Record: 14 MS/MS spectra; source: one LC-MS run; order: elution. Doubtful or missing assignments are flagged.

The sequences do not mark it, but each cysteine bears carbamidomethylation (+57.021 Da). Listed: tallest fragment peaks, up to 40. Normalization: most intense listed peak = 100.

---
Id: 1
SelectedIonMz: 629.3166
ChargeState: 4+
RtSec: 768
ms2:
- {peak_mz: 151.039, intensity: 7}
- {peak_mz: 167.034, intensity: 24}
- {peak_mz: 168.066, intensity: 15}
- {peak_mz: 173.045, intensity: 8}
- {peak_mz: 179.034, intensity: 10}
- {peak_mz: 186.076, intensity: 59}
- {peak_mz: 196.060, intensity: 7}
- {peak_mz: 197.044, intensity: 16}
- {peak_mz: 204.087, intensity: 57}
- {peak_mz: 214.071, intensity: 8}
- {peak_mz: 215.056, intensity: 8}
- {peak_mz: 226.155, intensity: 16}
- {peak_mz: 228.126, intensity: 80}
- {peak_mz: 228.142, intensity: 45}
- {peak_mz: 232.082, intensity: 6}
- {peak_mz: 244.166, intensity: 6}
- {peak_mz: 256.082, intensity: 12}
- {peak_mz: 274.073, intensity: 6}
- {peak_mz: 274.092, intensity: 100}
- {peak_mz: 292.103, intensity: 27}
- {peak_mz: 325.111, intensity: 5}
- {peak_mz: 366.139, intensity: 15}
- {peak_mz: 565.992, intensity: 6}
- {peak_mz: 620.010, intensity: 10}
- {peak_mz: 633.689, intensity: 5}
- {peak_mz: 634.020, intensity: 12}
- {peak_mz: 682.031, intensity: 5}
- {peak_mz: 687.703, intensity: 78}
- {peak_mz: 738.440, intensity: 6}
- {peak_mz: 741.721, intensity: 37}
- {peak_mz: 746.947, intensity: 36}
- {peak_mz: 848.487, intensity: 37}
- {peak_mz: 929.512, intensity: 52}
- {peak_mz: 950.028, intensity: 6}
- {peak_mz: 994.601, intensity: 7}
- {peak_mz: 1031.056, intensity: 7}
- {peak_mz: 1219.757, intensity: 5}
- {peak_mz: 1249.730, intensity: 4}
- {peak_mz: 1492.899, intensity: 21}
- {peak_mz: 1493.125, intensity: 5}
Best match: no peptide assigned

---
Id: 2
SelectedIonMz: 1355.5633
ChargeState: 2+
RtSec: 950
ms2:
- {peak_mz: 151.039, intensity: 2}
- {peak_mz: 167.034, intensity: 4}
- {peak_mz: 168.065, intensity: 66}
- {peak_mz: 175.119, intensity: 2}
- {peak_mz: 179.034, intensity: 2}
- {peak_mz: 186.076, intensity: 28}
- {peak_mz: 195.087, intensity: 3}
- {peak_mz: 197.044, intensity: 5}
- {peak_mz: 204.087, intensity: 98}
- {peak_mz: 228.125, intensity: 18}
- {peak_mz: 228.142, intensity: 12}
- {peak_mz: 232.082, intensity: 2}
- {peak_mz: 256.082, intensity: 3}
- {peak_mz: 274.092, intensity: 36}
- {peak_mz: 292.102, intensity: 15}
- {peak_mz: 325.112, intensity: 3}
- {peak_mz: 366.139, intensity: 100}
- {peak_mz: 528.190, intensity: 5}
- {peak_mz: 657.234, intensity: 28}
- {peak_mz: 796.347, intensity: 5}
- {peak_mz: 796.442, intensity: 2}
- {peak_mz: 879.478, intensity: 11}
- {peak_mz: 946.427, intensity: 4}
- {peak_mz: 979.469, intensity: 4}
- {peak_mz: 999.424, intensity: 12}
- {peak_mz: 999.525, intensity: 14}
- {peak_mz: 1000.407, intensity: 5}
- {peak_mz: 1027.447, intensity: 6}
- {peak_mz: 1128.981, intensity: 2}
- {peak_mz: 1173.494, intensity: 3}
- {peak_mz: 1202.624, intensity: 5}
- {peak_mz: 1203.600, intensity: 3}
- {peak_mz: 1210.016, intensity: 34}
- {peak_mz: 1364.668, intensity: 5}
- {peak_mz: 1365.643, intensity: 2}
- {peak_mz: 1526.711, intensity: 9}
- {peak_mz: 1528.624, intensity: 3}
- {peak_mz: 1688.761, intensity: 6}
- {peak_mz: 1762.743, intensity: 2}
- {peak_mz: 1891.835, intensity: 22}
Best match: GHVN[Glycan:HexNAc4Hex5NeuAc1]ITR (prob. 0.90)
Peak identities:
oxonium HexNAc-2H2O	168.065
y1	175.119
oxonium HexNAc-H2O	186.076
b2	195.087
oxonium HexNAc	204.087
oxonium NeuAc-H2O	274.092
oxonium NeuAc	292.102
oxonium HexHexNAc	366.139
oxonium Hex2HexNAc	528.190
oxonium HexHexNAcNeuAc	657.234
Y0	796.442
Y1	999.525
Y2	1202.624
Y3	1364.668
Y4	1526.711
Y5	1688.761

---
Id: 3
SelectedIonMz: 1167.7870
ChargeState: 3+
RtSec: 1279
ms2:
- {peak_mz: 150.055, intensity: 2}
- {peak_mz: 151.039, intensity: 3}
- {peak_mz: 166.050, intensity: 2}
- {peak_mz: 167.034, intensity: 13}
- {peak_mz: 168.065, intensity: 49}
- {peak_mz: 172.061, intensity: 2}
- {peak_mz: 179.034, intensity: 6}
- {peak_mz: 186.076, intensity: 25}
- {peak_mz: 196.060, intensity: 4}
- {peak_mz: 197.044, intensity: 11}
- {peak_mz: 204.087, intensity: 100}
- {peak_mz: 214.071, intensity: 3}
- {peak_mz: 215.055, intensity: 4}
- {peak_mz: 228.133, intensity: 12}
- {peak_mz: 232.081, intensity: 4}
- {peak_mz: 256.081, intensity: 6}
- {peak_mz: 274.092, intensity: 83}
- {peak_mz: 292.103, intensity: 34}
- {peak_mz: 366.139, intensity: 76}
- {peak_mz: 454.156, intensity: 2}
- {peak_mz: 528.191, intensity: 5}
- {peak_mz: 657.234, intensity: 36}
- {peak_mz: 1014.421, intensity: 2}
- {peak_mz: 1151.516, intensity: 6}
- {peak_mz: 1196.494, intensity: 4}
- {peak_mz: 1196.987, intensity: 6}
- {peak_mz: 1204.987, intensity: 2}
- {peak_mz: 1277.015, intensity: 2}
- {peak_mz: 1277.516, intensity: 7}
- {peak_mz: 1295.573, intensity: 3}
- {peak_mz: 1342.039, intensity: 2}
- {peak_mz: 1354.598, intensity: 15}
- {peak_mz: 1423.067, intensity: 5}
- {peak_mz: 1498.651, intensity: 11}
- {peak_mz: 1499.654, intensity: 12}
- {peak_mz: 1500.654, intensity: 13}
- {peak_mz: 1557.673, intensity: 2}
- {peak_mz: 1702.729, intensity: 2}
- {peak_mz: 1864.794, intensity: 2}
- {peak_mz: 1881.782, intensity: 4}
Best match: unassigned

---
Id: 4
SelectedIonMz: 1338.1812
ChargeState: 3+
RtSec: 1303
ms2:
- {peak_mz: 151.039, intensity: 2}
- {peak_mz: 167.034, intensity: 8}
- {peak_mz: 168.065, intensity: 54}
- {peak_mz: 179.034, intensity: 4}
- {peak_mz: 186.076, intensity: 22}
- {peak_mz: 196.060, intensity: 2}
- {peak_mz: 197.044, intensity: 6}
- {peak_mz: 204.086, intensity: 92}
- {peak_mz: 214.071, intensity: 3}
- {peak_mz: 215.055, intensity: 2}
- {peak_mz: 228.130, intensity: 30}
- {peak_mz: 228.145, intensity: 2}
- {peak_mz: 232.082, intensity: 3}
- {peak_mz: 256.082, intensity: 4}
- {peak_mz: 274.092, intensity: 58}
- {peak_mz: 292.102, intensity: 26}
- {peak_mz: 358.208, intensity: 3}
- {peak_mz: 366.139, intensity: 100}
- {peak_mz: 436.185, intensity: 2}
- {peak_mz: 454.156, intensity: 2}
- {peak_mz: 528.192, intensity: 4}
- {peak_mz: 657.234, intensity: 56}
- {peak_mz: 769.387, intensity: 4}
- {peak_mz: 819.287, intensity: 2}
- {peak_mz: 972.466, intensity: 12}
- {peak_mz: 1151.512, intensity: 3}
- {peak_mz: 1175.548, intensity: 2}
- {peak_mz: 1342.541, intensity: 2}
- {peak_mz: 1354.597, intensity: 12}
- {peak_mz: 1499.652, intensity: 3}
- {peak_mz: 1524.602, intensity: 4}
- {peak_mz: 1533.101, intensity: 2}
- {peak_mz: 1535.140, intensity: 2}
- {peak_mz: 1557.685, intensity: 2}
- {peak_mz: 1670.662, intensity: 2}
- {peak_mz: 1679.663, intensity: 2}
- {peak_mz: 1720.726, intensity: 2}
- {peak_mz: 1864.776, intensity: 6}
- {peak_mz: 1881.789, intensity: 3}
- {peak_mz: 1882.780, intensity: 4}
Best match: none found

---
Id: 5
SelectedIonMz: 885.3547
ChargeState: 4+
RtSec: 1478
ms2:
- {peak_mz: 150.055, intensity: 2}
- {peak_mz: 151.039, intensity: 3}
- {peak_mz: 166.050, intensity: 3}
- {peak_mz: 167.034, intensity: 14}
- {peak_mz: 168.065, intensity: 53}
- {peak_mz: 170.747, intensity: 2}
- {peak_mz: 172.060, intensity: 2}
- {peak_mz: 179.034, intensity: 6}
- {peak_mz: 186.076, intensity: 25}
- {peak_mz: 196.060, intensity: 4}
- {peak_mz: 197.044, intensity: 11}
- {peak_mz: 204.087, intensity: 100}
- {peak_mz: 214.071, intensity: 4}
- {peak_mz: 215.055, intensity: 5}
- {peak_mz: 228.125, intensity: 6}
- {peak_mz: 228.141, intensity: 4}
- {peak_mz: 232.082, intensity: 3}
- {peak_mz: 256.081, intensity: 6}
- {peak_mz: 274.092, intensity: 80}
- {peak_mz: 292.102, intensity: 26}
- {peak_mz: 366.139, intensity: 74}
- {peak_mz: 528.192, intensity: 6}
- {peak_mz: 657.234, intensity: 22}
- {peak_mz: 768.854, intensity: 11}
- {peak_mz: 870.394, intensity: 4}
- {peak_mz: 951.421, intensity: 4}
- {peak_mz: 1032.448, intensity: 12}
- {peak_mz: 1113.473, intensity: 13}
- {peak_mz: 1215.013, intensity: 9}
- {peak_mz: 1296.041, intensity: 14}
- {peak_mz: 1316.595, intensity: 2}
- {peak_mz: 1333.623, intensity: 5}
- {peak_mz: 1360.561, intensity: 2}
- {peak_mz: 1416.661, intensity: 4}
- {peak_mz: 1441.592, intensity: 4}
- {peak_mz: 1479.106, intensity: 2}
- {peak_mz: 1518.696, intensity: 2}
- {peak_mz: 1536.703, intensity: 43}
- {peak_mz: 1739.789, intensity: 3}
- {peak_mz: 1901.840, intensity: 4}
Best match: unknown

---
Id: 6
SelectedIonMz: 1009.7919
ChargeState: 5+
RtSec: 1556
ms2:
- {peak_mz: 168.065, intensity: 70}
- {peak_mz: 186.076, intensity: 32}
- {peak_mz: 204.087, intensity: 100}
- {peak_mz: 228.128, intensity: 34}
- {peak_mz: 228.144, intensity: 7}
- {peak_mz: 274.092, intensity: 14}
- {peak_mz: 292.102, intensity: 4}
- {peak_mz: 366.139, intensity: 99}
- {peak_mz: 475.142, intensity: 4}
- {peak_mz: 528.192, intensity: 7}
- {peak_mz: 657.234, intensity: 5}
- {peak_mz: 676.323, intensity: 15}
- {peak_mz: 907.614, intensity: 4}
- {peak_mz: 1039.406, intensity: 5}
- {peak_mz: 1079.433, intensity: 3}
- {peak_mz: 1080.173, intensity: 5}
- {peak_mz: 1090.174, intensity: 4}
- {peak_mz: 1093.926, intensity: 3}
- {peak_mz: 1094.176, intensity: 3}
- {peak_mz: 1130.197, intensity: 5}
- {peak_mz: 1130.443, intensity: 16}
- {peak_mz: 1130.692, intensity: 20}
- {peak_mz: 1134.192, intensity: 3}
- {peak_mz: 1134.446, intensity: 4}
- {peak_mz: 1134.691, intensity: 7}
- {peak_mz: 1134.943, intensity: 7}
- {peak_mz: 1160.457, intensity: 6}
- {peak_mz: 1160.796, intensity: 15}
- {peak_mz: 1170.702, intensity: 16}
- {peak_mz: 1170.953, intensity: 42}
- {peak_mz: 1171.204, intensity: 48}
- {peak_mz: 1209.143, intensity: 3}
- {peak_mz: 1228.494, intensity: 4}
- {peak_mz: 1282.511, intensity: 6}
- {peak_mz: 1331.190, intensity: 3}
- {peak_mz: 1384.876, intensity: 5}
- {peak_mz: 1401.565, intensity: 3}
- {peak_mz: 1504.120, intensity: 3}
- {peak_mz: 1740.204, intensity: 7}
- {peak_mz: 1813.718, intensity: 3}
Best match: none found

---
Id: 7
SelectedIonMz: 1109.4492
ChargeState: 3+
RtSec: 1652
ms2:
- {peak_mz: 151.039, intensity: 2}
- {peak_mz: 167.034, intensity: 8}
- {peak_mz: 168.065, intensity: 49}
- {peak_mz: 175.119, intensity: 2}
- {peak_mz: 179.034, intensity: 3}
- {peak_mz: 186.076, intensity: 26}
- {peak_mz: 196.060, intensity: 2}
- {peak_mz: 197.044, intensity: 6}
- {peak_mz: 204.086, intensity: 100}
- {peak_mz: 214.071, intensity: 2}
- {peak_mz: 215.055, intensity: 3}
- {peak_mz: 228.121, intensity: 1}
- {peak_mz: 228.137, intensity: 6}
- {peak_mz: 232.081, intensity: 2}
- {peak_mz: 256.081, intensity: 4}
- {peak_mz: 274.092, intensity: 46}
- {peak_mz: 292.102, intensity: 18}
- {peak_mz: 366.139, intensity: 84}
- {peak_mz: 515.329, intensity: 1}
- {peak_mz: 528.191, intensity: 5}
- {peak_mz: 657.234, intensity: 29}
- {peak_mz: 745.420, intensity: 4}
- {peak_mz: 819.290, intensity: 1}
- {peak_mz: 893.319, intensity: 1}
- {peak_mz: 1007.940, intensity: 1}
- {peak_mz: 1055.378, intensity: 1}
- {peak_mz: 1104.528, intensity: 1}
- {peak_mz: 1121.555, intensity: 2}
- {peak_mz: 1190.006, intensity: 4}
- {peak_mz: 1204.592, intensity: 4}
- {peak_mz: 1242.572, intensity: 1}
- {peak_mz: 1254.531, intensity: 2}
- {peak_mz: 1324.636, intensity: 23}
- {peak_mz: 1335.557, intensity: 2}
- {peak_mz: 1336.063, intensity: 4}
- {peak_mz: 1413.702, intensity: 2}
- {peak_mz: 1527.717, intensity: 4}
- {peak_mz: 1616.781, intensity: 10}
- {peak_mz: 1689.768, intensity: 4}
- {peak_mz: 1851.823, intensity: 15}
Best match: FN[Glycan:HexNAc4Hex5NeuAc2]DTEVLQR (prob. 0.90)
Peak identities:
oxonium HexNAc-2H2O	168.065
y1	175.119
oxonium HexNAc-H2O	186.076
oxonium HexNAc	204.086
oxonium NeuAc-H2O	274.092
oxonium NeuAc	292.102
oxonium HexHexNAc	366.139
y4	515.329
oxonium Hex2HexNAc	528.191
oxonium HexHexNAcNeuAc	657.234
y6	745.420
Y0	1121.555
Y1	1324.636
Y2	1527.717
Y3	1689.768
Y4	1851.823

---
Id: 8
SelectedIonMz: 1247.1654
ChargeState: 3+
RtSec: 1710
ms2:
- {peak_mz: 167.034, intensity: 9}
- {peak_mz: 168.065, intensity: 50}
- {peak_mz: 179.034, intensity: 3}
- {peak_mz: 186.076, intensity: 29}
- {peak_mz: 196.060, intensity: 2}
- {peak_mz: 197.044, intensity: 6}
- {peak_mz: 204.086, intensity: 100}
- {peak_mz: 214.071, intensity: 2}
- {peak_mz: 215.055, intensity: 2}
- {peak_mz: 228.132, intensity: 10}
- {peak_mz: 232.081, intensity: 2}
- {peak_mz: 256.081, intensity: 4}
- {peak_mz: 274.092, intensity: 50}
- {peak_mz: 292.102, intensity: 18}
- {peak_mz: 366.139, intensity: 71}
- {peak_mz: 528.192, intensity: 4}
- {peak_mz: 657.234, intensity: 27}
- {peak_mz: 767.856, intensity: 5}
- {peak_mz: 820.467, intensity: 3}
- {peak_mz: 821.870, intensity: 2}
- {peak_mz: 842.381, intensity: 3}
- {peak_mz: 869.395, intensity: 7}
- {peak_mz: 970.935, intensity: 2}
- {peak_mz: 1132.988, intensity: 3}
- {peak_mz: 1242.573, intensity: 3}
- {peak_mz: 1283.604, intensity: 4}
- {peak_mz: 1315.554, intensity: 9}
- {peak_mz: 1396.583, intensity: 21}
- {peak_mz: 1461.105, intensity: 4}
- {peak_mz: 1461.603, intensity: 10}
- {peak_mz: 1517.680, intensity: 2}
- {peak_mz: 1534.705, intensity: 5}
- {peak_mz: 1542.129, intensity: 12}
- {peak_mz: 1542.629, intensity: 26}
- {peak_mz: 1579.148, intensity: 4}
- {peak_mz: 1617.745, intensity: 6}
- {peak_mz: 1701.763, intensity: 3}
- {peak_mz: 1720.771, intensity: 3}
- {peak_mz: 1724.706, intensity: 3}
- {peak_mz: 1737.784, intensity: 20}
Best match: none found

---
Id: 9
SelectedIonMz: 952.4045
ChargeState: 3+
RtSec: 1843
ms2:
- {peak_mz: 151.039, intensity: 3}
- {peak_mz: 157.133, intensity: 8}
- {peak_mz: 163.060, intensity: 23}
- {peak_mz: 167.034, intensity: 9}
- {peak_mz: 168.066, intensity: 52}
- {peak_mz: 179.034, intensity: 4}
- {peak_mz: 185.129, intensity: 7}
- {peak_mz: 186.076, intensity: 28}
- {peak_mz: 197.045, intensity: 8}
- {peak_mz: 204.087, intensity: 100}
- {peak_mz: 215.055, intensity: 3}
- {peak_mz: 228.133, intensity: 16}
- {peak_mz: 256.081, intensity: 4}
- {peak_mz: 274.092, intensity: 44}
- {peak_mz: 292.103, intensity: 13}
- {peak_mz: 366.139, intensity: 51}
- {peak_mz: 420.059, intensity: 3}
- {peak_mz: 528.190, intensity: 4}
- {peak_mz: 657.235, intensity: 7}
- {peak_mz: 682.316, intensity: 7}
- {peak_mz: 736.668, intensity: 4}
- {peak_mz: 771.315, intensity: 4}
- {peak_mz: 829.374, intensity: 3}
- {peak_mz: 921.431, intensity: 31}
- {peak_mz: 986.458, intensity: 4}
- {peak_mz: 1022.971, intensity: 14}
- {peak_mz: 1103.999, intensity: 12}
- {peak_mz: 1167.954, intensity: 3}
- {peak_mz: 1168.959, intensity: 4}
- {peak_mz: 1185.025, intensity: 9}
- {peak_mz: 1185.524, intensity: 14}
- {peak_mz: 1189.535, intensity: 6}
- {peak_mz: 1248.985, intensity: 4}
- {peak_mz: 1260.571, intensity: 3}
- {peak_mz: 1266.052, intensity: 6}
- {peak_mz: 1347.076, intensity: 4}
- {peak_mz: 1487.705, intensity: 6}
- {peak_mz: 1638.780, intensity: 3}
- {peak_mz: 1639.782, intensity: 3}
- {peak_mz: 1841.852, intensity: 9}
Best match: not identified

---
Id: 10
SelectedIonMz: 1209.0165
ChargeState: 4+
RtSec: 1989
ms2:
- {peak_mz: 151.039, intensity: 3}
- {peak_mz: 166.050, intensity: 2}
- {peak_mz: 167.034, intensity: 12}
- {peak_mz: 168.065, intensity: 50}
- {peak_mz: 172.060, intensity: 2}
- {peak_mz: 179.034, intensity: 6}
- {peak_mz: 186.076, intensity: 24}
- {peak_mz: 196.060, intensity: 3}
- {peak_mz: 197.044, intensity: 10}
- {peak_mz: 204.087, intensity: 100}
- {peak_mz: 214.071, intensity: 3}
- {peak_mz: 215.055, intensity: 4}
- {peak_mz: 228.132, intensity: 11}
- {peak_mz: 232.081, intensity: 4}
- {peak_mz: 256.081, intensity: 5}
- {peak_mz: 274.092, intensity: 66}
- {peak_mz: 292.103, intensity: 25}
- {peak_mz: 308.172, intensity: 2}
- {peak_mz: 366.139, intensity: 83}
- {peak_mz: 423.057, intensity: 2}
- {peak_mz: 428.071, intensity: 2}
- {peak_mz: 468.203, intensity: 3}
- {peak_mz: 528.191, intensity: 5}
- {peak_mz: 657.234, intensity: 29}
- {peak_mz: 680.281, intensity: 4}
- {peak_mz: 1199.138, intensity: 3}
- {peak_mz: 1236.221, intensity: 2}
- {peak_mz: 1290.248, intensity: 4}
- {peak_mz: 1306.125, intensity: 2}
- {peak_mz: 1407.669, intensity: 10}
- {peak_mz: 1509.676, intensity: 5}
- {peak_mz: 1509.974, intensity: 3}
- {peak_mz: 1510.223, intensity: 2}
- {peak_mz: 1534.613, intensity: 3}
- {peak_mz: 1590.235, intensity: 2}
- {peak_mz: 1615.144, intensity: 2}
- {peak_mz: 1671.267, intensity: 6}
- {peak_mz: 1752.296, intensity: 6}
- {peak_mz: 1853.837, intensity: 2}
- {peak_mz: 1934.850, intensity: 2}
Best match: not identified

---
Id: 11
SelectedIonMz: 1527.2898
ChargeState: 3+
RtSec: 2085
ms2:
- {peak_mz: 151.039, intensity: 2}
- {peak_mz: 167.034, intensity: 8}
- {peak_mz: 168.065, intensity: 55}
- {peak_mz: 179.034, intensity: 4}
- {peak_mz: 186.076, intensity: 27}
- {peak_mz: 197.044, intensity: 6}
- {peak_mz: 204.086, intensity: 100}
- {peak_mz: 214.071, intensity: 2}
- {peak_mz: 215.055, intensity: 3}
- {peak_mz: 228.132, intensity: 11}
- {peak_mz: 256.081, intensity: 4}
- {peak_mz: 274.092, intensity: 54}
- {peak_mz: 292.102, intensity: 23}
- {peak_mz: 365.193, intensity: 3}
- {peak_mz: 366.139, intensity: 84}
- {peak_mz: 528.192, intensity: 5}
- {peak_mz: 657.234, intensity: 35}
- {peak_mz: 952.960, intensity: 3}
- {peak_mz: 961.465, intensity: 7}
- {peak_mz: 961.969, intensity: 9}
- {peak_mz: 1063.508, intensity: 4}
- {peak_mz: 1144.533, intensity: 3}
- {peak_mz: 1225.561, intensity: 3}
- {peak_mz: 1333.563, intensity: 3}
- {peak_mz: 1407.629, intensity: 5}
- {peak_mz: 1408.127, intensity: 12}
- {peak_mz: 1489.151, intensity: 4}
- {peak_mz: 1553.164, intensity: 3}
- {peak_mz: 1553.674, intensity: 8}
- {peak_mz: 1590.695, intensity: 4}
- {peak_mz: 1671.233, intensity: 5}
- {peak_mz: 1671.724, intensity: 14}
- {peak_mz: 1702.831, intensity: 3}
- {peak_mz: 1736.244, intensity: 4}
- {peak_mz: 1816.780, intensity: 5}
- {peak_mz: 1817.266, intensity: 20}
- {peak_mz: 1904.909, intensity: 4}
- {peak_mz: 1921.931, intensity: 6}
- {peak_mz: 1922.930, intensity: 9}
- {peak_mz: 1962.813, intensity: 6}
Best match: unidentified

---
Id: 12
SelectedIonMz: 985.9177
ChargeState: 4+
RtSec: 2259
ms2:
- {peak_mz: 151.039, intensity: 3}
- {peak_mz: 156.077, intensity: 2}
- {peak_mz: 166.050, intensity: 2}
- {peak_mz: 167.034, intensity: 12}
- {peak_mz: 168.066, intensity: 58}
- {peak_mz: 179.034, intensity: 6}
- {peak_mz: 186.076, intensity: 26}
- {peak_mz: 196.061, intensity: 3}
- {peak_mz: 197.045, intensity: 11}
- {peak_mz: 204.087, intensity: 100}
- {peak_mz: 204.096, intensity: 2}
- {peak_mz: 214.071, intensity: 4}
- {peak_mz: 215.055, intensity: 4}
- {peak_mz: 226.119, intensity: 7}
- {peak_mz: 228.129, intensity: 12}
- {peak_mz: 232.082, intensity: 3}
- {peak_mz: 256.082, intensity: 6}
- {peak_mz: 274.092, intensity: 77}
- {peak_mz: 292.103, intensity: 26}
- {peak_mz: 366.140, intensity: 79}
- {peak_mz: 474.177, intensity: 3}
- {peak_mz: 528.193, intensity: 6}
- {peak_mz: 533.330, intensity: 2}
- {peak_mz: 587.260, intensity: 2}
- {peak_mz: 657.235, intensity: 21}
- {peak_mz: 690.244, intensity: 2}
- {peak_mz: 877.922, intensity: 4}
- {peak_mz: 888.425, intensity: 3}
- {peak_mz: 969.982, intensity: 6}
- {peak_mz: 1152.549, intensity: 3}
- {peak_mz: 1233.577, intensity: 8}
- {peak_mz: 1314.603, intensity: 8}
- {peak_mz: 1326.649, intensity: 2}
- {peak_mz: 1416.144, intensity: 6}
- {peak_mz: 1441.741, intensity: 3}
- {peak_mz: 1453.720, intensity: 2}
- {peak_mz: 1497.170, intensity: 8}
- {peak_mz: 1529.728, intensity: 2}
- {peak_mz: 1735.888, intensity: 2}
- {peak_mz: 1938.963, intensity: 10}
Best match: ALPQPQN[Glycan:HexNAc4Hex5NeuAc2]VTSLLGCTH (prob. 0.90)
Peak identities:
y1	156.077
oxonium HexNAc-2H2O	168.066
oxonium HexNAc-H2O	186.076
oxonium HexNAc	204.087
int. PQ	226.119
oxonium NeuAc-H2O	274.092
oxonium NeuAc	292.103
oxonium HexHexNAc	366.140
y4	474.177
oxonium Hex2HexNAc	528.193
y5	587.260
oxonium HexHexNAcNeuAc	657.235
y8	888.425
Y1++	969.982
Y3++	1152.549
Y4++	1233.577
Y5++	1314.603
y12	1326.649
Y0	1735.888
Y1	1938.963

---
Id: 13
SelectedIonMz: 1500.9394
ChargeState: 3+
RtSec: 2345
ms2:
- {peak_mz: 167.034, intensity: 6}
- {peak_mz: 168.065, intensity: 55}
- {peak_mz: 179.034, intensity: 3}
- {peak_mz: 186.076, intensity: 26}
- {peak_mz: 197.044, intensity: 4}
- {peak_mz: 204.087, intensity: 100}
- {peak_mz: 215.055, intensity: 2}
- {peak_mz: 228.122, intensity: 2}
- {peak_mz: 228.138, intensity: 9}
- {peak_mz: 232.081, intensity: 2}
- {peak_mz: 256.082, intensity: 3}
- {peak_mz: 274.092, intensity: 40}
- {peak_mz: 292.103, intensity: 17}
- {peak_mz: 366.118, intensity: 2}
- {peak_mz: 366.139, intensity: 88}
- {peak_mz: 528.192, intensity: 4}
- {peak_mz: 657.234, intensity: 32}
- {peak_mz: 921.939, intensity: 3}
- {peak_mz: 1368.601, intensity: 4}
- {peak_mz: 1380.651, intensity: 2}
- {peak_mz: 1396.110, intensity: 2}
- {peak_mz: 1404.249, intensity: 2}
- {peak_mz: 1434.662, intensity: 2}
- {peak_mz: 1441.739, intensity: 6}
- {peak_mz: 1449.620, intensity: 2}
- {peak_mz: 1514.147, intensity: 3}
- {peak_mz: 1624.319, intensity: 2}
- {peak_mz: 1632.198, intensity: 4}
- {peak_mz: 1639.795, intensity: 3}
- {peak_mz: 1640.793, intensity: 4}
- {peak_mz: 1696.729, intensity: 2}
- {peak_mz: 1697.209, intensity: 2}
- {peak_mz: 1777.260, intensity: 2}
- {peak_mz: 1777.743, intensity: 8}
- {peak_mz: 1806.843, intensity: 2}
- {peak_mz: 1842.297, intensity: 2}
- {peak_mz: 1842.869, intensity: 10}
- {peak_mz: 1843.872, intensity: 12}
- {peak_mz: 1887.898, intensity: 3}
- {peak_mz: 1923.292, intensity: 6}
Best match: no confident match

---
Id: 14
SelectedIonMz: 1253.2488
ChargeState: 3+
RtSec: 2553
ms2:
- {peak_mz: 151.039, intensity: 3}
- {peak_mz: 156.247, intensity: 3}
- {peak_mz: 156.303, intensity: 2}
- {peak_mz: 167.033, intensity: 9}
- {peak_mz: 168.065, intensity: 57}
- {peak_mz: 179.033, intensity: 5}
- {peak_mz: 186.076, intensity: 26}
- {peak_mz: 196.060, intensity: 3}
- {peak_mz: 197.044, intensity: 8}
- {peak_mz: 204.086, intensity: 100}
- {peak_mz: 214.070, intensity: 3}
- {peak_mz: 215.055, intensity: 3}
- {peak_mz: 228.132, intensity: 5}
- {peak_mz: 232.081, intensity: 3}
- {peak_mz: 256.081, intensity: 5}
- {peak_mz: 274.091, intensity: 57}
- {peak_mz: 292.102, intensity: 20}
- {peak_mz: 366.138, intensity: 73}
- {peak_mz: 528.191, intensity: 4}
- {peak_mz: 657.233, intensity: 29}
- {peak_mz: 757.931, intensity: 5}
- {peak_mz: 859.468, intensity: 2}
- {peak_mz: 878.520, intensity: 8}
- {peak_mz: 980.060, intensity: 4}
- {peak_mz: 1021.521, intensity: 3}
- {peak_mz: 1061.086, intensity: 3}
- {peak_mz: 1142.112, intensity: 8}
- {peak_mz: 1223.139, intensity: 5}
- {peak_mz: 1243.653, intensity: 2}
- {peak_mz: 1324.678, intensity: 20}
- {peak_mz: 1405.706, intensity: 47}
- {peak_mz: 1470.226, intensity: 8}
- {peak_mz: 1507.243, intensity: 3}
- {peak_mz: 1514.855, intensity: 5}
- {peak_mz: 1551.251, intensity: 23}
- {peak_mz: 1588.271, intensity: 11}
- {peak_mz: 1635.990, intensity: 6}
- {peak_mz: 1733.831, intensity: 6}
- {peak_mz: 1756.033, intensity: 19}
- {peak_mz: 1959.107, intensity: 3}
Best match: none found

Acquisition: The sample was digested using trypsin. The data were collected using HCD fragmentation.